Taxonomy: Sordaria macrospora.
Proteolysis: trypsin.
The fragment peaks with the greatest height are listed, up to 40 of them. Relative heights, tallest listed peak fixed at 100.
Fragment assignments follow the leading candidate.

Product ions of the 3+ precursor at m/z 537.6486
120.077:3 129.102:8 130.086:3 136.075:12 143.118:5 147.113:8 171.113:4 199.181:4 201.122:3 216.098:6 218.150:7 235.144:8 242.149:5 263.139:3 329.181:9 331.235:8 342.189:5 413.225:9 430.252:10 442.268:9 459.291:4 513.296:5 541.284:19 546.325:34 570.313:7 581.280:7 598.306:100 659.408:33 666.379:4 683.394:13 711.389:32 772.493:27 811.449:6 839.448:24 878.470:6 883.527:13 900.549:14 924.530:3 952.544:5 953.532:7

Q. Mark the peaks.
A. {"y1 +K": 147.11, "y2 +A": 218.15, "y3 +L": 331.24, "y4 +Q": 459.29, "y5 +S": 546.33, "y6 +L": 659.41, "y7 +L": 772.49, "y8 +Q": 900.55, "b3 +RAN": 342.19, "b4 +A": 413.23, "b5 +Q": 541.28, "b6 +G": 598.31, "b7 +L": 711.39, "b8 +Q": 839.45, "y1-18": 129.10, "y1-17": 130.09, "y2-17": 201.12, "y4-17": 442.27, "y8-17": 883.53, "y13-18^2+": 683.39, "b6-17": 581.28, "a6": 570.31, "a8": 811.45, "internal GL-28": 143.12, "internal GL": 171.11, "internal SQ": 216.10, "internal LQ": 242.15, "internal LSQ": 329.18}

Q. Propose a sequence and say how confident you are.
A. RANAQGLQLLSQLAK
Est. probability: 0.99
Runners-up: nothing close

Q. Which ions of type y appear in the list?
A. y1, y2, y3, y4, y5, y6, y7 and y8.

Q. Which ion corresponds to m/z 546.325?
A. The ion observed at m/z 546.325 is y5. It represents the last 5 residues (SQLAK), charge 1+.

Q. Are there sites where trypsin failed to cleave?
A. missed=1; after R1.

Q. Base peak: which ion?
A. The identity of the m/z 598.306 peak is b6: the first 6 residues (RANAQG), charge 1+.